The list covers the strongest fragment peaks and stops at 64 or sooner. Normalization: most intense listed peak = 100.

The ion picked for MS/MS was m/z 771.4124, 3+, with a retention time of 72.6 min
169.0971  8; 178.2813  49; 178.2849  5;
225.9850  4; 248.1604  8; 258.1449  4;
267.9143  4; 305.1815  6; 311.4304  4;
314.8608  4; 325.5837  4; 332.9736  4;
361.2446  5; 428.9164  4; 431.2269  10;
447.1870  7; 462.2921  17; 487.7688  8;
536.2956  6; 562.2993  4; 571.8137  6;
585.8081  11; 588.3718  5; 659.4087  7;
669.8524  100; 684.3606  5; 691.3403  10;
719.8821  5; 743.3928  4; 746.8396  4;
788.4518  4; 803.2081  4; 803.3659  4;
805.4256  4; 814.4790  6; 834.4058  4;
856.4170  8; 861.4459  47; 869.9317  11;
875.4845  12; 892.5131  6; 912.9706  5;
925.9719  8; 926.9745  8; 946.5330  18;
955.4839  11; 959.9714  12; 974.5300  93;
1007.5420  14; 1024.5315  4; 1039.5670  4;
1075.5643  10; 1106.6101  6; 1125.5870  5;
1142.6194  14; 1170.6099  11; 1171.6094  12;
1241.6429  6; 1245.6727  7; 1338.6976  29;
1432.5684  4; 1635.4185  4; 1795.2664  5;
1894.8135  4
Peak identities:
mz,ion
248.1604,y2 +TK
361.2446,y3 +L
462.2921,y4 +T
892.5131,y8
1007.5420,y9 +D
1170.6099,y10 +Y
585.8081,y10++
1241.6429,y11 +A
1338.6976,y12 +P
669.8524,y12++
562.2993,b4
691.3403,b5 +E
861.4459,b7 +LG
431.2269,b7++
974.5300,b8 +L
487.7688,b8++
536.2956,b9++ +P
1142.6194,b10 +A
571.8137,b10++
925.9719,b16++
875.4845,y8-NH3
1106.6101,y10-CH4SO
1125.5870,b10-NH3
1024.5315,b18-NH3++
946.5330,a8
169.0971,internal PA
447.1870,internal PAYD
1171.6094,y10 isotope
Top hit: RYIEELGLPAYDAM[Oxidation]VLTLTK (0.99)
Mods: oxidation on M14
Monoisotopic mass: 2311.2134 Da
Mass error: +0.9 ppm
Intensity explained: 67%
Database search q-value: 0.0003
Measured neutral mass: 2311.215 Da
Residues the ladder does not order: R1-E4, L6-G7, A13-L16, T19-K20

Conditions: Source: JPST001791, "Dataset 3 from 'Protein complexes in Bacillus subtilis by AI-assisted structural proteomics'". This one is from Bacillus subtilis subsp. subtilis str. 168. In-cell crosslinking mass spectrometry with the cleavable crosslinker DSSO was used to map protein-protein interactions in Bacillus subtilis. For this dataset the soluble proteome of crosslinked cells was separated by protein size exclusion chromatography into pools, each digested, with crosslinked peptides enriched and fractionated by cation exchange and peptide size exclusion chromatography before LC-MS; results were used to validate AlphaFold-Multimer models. The sample: strain: 168; material: cells, soluble proteome; treatment: in-cell crosslinking with DSSO; extract: crosslinked peptides enriched by cation exchange and size exclusion chromatography. Digestion was done with trypsin. Analysis was carried out on Orbitrap Fusion Lumos.